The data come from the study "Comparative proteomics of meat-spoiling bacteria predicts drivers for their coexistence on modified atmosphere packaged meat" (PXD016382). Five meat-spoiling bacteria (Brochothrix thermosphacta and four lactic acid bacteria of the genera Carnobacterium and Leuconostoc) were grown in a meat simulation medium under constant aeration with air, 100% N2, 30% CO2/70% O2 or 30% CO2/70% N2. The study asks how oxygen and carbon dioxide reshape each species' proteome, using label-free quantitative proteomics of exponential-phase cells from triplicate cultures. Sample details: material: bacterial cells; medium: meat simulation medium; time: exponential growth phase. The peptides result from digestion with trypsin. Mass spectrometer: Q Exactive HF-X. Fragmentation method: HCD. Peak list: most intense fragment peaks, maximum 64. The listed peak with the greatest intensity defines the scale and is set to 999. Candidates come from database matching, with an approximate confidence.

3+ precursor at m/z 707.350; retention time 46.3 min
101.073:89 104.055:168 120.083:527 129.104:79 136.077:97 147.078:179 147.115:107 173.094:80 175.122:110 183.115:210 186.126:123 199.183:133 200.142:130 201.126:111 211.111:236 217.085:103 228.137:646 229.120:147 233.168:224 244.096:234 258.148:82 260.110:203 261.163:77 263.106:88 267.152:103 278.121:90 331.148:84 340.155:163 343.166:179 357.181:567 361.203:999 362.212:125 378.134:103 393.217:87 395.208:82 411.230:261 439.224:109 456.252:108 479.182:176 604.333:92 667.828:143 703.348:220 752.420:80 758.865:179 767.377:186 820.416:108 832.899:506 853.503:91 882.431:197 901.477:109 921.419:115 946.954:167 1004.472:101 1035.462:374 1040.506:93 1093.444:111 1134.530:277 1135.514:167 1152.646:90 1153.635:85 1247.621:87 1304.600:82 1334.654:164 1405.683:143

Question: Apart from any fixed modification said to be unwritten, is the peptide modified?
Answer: Nope.

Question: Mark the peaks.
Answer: 175.122 [y1]; 361.203 [y2]; 604.333 [y4]; 921.419 [y7]; 1035.462 [y8]; 1134.530 [y9]; 1247.621 [y10]; 1334.654 [y11]; 667.828 [y11^2]; 1405.683 [y12]; 703.348 [y12^2]; 767.377 [y13^2]; 832.899 [y14^2]; 882.431 [y15^2]; 946.954 [y16^2]; 228.137 [b2]; 357.181 [b3]; 456.252 [b4]; 758.865 [y13-NH3^2]; 211.111 [b2-NH3]; 340.155 [b3-NH3]; 439.224 [b4-NH3]; 200.142 [a2]; 183.115 [int(SL-H2O)]; 201.126 [int(SL)]; 229.120 [int(EV)]; 244.096 [int(NE)]; 260.110 [int(MQ)]; 331.148 [int(MQA)]; 343.166 [int(NEV)]; 101.073 [imm(Q)]; 104.055 [imm(M)]

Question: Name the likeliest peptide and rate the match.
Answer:
- LNEVMQASLVNSDDKDWR: 99%

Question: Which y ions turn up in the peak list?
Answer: y1, y2, y4, y7, y8, y9, y10, y11, y12, y13, y14, y15 and y16.

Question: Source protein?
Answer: Metaphase chromosome protein 1 (KII88_01585, A0AB35FXE0, Leuconostoc gelidum), residues 88 to 105 (other genes whose proteins hold it: 1).

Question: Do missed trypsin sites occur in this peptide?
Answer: Total missed: 1 (after K15).

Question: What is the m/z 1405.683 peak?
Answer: Ion y12 is the peak at m/z 1405.683: the last 12 residues (ASLVNSDDKDWR), charge 1+.